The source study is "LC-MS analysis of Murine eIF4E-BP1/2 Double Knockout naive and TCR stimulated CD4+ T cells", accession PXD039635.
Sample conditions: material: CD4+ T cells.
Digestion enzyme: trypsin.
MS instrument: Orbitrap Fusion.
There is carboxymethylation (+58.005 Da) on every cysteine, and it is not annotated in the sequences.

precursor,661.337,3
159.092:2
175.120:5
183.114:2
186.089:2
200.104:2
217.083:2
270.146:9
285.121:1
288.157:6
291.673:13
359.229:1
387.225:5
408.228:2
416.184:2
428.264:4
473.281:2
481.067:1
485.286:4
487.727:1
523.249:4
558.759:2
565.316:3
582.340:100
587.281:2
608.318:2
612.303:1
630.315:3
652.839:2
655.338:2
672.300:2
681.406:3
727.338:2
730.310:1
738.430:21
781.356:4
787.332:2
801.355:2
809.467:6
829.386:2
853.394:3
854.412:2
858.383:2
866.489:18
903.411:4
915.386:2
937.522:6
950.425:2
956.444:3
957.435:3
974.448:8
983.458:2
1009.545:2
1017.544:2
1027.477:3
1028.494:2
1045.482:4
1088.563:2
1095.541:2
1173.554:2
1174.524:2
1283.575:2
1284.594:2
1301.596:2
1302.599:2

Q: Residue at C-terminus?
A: The residue is arginine (R).

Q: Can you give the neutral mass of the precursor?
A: Evaluating 3 × (m/z − 1.00728) gives 1980.989 Da.

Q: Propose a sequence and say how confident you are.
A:
1) SSLVNESEGAAAGAGVPGPGVR: 99%

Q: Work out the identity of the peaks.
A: 175.12 is y1 | 186.09 is internal GAG | 200.10 is internal GAA | 217.08 is internal ES | 270.15 is b3-18 | 288.16 is b3 | 291.67 is y6^2 | 359.23 is a4 | 387.23 is b4 | 408.23 is internal PGPGV | 428.26 is y4 | 485.29 is y5 | 565.32 is y6-17 | 582.34 is y6 | 612.30 is b6-18 | 630.32 is b6 | 655.34 is parent-18^3 | 681.41 is y7 | 738.43 is y8 | 809.47 is y9 | 866.49 is y10 | 903.41 is b9 | 937.52 is y11 | 956.44 is b10-18 | 974.45 is b10 | 1027.48 is b11-18 | 1045.48 is b11 | 1173.55 is b13 | 1301.60 is b15 | 1302.60 is b15 13C

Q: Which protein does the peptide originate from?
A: Transcription factor 7 (Tcf7, Q00417), residues 53 to 74.

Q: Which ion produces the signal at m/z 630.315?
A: Peak m/z 630.315 -> b6: the first 6 residues (SSLVNE), charge 1+.

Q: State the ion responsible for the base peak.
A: The peak at m/z 582.340 is the ion y6, which here means the last 6 residues (PGPGVR), charge 1+.